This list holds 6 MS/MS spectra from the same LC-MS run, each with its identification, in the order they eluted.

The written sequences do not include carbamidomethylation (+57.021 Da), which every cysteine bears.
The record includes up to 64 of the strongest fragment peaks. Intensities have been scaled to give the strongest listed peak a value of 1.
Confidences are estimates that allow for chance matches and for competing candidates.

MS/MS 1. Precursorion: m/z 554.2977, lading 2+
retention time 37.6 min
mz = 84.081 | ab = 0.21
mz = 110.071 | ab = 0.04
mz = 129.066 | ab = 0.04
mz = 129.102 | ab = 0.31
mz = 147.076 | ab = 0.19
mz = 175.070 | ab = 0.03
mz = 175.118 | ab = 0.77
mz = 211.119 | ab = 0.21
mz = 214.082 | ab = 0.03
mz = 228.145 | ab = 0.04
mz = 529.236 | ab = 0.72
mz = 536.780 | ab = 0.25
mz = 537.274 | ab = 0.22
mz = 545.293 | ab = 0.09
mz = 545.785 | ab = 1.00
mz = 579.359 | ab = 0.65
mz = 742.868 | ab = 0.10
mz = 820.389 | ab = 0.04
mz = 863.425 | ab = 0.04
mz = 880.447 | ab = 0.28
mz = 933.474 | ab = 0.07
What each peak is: 545.785 p-NH3++; 175.118 y1; 529.236 b5; 579.359 y4; 880.447 y7; 84.081 immonium K-NH3; 211.119 b2-NH3; 545.293 p-H2O++; 933.474 b8; 863.425 y7-NH3; 820.389 b7; 228.145 b2
Candidates:
* ARGEDYKLR: firm
Calculated monoisotopic mass: 1106.5833 Da
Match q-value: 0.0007
Measured neutral mass: 1106.581 Da

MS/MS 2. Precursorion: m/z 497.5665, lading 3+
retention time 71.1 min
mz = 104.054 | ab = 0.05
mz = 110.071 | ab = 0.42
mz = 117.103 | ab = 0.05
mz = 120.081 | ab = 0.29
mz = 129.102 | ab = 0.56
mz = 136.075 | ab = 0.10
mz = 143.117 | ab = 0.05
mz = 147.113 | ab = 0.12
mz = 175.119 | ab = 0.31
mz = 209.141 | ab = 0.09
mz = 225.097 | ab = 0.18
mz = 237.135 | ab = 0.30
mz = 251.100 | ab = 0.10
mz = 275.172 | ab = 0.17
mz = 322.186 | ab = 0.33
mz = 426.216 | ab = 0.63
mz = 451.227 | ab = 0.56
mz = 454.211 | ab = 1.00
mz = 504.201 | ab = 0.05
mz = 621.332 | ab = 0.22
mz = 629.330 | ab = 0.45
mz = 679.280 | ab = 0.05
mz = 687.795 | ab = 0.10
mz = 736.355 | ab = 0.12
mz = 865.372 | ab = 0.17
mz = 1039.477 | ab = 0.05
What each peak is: 451.227 y3; 110.071 immonium H; 322.186 y2; 175.119 y1; 120.081 immonium F; 621.332 y5; 736.355 y6; 687.795 y12-NH3++; 1039.477 y9
Candidates:
* VQSHSSEDGIEFR: firm
Calculated monoisotopic mass: 1489.6797 Da
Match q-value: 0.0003
Measured neutral mass: 1489.678 Da

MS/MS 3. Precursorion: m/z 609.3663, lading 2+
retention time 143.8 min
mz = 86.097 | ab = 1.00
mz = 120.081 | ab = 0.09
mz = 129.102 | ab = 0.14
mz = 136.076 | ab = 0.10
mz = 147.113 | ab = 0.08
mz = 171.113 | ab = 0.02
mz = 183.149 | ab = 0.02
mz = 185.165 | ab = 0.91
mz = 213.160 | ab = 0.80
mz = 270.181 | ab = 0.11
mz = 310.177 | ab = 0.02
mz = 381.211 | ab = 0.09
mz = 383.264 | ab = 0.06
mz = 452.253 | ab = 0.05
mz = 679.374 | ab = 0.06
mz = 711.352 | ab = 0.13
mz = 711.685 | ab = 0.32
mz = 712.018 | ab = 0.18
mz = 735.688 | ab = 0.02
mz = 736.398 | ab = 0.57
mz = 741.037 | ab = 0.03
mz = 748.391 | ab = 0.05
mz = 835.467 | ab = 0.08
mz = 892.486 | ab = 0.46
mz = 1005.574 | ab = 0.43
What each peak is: 86.097 immonium L/I; 185.165 a2; 213.160 b2; 736.398 y8; 892.486 y10; 1005.574 y11; 129.102 y1-H2O; 270.181 internal VLG; 136.076 immonium Y; 381.211 y3; 835.467 y9; 147.113 y1; 679.374 y7; 383.264 b4; 452.253 y4; 310.177 y2; 171.113 internal LG
Candidates:
* IVLGVGGGIAAYK: firm
Calculated monoisotopic mass: 1216.7180 Da
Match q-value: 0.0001
Measured neutral mass: 1216.718 Da

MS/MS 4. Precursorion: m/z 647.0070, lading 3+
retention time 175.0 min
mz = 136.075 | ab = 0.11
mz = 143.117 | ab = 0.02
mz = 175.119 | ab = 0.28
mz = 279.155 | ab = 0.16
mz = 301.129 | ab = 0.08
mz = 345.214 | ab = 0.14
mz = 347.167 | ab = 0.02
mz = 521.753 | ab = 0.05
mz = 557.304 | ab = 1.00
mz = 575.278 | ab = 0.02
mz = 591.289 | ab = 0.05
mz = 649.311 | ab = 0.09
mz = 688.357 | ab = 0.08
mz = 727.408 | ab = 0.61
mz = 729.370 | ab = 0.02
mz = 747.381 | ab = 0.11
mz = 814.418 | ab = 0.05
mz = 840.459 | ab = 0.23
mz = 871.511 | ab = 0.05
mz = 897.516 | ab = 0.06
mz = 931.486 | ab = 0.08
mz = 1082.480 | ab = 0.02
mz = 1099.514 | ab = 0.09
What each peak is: 557.304 y5; 727.408 y7; 175.119 y1; 279.155 y5++; 1099.514 b12; 897.516 y9; 347.167 y3
Candidates:
* VGEGCLIGANAGIGIPLGDR: good
Calculated monoisotopic mass: 1937.9993 Da
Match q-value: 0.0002
Measured neutral mass: 1937.999 Da

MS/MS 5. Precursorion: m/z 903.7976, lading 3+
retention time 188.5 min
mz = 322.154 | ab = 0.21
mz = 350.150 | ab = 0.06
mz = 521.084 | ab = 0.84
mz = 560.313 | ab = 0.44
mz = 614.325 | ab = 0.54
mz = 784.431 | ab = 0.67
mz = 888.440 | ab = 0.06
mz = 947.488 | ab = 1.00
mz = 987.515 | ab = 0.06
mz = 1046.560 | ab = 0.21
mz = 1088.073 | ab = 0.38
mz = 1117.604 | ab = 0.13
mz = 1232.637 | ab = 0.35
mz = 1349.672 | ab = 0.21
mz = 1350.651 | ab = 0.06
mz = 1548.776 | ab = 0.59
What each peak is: 947.488 y8; 784.431 y7; 614.325 y5; 1088.073 y20++; 1232.637 y11; 322.154 a2; 1046.560 y9; 1349.672 b12; 1117.604 y10; 350.150 b2
Candidates:
* WYGQPHGAPELLKDAVYGLPEVNR: good
Calculated monoisotopic mass: 2708.3711 Da
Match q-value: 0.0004
Measured neutral mass: 2708.371 Da

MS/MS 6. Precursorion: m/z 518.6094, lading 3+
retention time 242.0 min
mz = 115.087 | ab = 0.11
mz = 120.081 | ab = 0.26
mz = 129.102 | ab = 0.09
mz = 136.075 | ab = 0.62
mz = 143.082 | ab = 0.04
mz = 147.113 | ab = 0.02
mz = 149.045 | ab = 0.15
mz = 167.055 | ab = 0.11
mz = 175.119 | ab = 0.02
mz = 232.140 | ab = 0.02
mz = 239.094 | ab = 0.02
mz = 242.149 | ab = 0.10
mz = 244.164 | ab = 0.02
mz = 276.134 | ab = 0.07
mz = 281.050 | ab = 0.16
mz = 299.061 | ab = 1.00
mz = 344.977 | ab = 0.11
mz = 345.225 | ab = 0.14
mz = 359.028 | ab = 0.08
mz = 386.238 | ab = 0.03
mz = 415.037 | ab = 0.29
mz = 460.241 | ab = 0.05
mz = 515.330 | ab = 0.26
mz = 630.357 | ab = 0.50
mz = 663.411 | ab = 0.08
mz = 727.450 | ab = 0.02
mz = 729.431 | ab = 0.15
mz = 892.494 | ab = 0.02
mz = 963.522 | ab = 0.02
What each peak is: 136.075 immonium Y; 630.357 y6; 120.081 immonium F; 515.330 y5; 729.431 y7; 345.225 y3; 115.087 a2; 242.149 b3; 143.082 b2; 892.494 y8; 175.119 y1; 963.522 y9; 232.140 y2
Candidates:
* AAVAMFAYVDGLIGR: firm
Calculated monoisotopic mass: 1552.8072 Da
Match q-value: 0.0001
Measured neutral mass: 1552.806 Da

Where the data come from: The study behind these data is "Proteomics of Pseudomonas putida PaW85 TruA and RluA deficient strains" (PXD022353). The biological source of the sample is Pseudomonas putida KT2440. Sample conditions: strain: PaW85 (KT2440 isogenic); material: whole cells; genotype: truA deletion; medium: M9 glucose + casamino acids; time: mid-log phase. Digestion was done with trypsin. What were the spectra measured on? LTQ Orbitrap XL.